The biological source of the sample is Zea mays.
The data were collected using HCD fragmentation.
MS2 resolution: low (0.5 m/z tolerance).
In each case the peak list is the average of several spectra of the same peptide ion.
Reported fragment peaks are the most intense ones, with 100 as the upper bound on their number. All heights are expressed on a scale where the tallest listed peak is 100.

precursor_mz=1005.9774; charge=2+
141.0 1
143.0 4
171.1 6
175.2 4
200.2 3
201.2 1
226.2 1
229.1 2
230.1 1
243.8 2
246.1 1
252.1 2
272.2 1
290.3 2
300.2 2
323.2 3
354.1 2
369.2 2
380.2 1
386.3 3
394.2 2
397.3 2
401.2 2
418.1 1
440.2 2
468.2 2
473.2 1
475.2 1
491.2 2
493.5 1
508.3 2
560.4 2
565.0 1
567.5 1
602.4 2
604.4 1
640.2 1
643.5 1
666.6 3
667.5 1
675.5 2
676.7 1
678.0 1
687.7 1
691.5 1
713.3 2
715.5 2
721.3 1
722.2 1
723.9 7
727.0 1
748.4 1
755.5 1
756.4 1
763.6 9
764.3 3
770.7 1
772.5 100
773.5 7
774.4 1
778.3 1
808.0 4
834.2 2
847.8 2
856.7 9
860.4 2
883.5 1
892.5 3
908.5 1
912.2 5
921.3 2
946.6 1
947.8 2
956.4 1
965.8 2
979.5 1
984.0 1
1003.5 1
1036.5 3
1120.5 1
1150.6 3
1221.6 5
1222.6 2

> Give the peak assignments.
y1 (175.2) | y9 (892.5) | y11 (1036.5) | y12 (1150.6) | y13 (1221.6) | y15++ (723.9) | y17++ (808.0) | y18++ (856.7) | b2 (171.1) | y14-H2O++ (666.6) | y16-H2O++ (763.6) | y19-H2O++ (912.2) | a2 (143.0) | y16++ or b8-H2O (772.5) | y13 13C (1222.6)

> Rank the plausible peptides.
1) AVEPAPPQANGSGSGSGEKDR: 99%

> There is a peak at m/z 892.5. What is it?
The peak at m/z 892.5 is assigned to y9, which represents the last 9 residues (GSGSGEKDR), charge 1+.

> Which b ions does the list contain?
b2.

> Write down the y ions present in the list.
y1, y9, y11, y12, y13, y15, y17 and y18.